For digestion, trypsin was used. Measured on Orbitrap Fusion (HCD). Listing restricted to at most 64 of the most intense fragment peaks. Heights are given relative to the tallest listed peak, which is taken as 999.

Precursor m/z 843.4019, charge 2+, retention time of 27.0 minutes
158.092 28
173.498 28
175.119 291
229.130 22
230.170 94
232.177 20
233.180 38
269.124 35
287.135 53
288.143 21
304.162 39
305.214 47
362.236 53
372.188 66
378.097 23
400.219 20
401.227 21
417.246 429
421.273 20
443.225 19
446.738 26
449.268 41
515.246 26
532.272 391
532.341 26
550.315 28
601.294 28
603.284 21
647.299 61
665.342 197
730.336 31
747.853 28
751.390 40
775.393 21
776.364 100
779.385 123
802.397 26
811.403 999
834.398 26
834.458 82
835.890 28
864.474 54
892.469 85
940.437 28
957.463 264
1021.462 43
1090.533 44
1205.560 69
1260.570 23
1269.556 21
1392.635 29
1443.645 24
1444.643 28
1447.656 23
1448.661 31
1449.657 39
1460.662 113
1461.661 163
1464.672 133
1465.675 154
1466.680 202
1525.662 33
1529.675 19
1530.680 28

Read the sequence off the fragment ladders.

With a charge of 2+, the precursor at m/z 843.4019 amounts to 1684.789 Da as a neutral molecule.

y ladder as read from the C-terminus, with water plus a proton (19.018) as the base:
y1 175.119: +156.101 = R
y2 304.162: +129.043 = E
y3 417.246: +113.084 = L/I
y4 532.272: +115.026 = D
y5 647.299: +115.027 = D
y(n) 1021.462: +374.163 = a gap, left open
Gap between the last y ion and the whole peptide (MH+): 664.33 = a gap, left open

b ions: N-terminus first, starting mass one proton (1.007):
b1 362.236: +361.229 = G with the terminal +304.21
b2 449.268: +87.032 = S
b3 550.315: +101.047 = T
b4 665.342: +115.027 = D
b5 779.385: +114.043 = N
b6 892.469: +113.084 = L/I
b(n) 1269.556: +377.087 = a gap, left open
Difference between MH+ less water and the last b ion: 398.23 = a gap, left open

Between the cleavages of b 892.469 and y 647.299, by the precursor mass: 147.04 = M(+15.99)

Spectrum assigned to [+304.2071]-GSTDNLM[+15.9949]DDIER (calc. 1684.790 Da). Note that the steps do not separate L from I.

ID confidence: 0.99
Fragment assignments:
158.092	y1-NH3
175.119	y1
287.135	y2-NH3
304.162	y2
305.214	intact tag
362.236	b1
378.097	int(M[+15.9949]DD)
400.219	y3-NH3
417.246	y3
421.273	a2
449.268	b2
515.246	y4-NH3
532.272	y4
550.315	b3
647.299	y5
665.342	b4
730.336	y6-CH4SO
751.390	a5
779.385	b5
811.403	precursor-CH4SO++
834.398	precursor-H2O++
864.474	a6
892.469	b6
957.463	y8-CH4SO
1021.462	y8
1090.533	b8-CH4SO
1205.560	b9-CH4SO
1260.570	y11-CH4SO
1269.556	b9